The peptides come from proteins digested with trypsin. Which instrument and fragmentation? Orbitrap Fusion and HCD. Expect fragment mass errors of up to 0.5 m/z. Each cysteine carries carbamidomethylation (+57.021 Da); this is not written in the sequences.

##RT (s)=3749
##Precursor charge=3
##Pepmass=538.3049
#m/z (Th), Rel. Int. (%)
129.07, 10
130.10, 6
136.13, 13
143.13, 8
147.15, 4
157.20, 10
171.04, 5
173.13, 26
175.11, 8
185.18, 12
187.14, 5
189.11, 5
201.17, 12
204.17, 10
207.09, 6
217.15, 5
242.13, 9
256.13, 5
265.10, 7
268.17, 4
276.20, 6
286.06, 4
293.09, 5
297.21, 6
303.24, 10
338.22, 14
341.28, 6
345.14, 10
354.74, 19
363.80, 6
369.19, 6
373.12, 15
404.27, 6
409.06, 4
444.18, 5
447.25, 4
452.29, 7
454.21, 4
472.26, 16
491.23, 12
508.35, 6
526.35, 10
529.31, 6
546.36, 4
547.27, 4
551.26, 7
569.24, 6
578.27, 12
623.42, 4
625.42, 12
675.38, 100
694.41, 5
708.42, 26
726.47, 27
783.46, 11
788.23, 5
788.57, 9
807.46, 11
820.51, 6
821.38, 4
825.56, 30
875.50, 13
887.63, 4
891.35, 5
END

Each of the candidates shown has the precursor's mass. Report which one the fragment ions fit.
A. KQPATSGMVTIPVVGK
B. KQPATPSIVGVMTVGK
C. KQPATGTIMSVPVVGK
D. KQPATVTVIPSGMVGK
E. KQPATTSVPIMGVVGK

D.

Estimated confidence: high
Fragment matches: b2²⁺ or y1-H2O 129.07 | y1 147.15 | y2-NH3 187.14 | y2 204.17 | y3 303.24 | y7²⁺ 338.22 | b7²⁺ 363.80 | y5 491.23 | b5-H2O 508.35 | b5 526.35 | y6 578.27 | b6 625.42 | y7 675.38 | b7-H2O 708.42 | b7 726.47 | y8 788.57 | b8 825.56 | y9 887.63